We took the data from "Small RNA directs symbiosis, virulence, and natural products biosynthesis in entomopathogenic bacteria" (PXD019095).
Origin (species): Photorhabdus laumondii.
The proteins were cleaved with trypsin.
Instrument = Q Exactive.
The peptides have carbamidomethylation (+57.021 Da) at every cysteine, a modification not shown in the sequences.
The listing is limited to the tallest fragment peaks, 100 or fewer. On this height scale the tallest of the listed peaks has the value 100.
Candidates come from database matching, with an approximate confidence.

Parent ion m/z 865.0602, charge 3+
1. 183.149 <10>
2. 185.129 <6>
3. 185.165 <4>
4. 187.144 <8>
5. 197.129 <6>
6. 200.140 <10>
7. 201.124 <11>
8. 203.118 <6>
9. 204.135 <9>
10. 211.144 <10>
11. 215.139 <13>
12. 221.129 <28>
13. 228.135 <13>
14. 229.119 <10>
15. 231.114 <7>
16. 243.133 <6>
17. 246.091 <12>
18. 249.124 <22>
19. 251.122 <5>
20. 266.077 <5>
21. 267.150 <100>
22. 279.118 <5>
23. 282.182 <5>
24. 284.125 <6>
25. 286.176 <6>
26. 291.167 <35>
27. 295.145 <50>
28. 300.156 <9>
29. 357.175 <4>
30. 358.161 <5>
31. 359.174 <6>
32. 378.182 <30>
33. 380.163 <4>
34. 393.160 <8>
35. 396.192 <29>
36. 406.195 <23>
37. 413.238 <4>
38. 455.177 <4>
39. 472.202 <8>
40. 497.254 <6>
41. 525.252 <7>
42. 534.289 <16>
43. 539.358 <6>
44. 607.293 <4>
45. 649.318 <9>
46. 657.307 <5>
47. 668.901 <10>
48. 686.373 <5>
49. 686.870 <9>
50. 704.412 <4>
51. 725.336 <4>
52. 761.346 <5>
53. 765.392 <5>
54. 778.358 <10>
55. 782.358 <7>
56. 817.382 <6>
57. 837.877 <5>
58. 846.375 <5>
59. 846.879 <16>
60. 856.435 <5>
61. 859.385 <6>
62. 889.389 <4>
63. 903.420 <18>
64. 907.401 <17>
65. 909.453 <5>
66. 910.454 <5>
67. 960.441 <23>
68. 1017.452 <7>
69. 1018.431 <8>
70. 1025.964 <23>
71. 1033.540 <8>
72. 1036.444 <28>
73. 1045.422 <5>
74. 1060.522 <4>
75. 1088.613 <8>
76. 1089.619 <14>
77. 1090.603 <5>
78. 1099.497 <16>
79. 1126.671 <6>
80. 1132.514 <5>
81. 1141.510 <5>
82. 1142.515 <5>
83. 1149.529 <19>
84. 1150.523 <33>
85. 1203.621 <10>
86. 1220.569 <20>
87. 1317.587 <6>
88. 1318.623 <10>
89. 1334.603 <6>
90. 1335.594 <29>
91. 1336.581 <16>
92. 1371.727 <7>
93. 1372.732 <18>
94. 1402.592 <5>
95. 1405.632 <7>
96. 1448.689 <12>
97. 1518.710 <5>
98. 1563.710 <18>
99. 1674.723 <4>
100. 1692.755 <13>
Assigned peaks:
y2 +GK: 204.135
y3 +S: 291.167
y4 +N[+0.9840]: 406.195
y5 +K: 534.289
y6 +D: 649.318
y7 +E: 778.358
y8 +E: 907.401
y9 +E: 1036.444
y10 +L: 1149.529
y11 +A: 1220.569
y12 +D: 1335.594
y13 +I: 1448.689
y14 +D: 1563.710
y14++: 782.358
y15 +E: 1692.755
y15++: 846.879
y16++ +L: 903.420
y17++ +N: 960.441
y18++ +M: 1025.964
y19++ +F: 1099.497
b2 +FF: 295.145
b3 +T: 396.192
y8-H2O: 889.389
y9-H2O: 1018.431
y12-H2O: 1317.587
y15-H2O++: 837.877
y18-NH3++: 1017.452
y20-NH3++: 1141.510
b3-H2O: 378.182
b4-H2O: 525.252
a2: 267.150
p-NH3+++: 859.385
int AL: 185.129
int NL-CO: 200.140
int DI-CO: 201.124
int LE-CO: 215.139
int FT-CO: 221.129
int NL: 228.135
int DI: 229.119
int FT-H2O: 231.114
int LE: 243.133
int MN: 246.091
int FT: 249.124
int FM-CO: 251.122
int FM: 279.118
int IDA: 300.156
int NLE: 357.175
int LED: 358.161
int MNL: 359.174
int TFM: 380.163
int FMN: 393.160
int IDAL: 413.238
int NLED: 472.202
y12 isotope: 1336.581
Plausible peptides:
1. FFTFMNLEDIDALEEEDKN[+0.9840]SGK	99%
Mods: deamidation on N19 | Precursor error: +0.4 ppm | Matched intensity: 72% | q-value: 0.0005 | Organism: Photorhabdus laumondii | Order not fixed by the main ion series: G21-K22